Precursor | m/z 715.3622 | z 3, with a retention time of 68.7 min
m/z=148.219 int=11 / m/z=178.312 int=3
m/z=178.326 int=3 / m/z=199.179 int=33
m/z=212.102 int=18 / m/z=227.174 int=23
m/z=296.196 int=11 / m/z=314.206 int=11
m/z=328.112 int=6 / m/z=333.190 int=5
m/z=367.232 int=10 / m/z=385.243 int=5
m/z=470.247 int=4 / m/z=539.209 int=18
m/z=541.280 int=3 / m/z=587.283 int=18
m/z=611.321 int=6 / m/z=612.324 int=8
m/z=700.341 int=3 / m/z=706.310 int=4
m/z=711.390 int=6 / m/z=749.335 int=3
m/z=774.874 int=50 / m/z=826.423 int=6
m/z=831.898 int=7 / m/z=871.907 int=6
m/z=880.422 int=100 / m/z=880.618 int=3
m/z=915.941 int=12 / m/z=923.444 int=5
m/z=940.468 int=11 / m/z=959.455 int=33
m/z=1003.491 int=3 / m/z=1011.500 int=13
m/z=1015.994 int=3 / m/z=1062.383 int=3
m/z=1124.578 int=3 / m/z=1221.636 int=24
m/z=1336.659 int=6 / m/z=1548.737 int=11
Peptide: LLSAPNPDDPLANDVAAHWK, probability 0.99
Formula: C96H146N26O30; Calculated monoisotopic mass: 2143.0698 Da; Error: -2.4 ppm; Explained intensity: 90%; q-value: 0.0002; Neutral mass: 2143.065 Da; Cleavage: one end was not made by the enzyme; Order not shown by the fragments: P7-D8, W19-K20
Annotation: a2 (199.179); internal PN (212.102); b2 (227.174); b3-H2O (296.196); b3 (314.206); internal PDD (328.112); y2 (333.190); b4-H2O (367.232); b4 (385.243); y3 (470.247); internal PNPDD (539.209); y4 (541.280); y11++ (611.321); y5 (612.324); y6 (711.390); y14++ (774.874); y7 (826.423); y15++ (831.898); y16-NH3++ (871.907); y16++ (880.422); y17++ (915.941); b9 (923.444); y8 (940.468); y18++ (959.455); y9 (1011.500); y19++ (1015.994); y10 (1124.578); y11 (1221.636); y12 (1336.659); y14 (1548.737)

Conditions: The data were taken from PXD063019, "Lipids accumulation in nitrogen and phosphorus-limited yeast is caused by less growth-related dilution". Species in the dataset: Yarrowia lipolytica and Rhodotorula toruloides. Experimental condition: strain: IFO0880; material: cells; method: label-free data-dependent acquisition, Orbitrap Fusion Lumos. The proteins had been digested by trypsin. Fragmentation was done with HCD.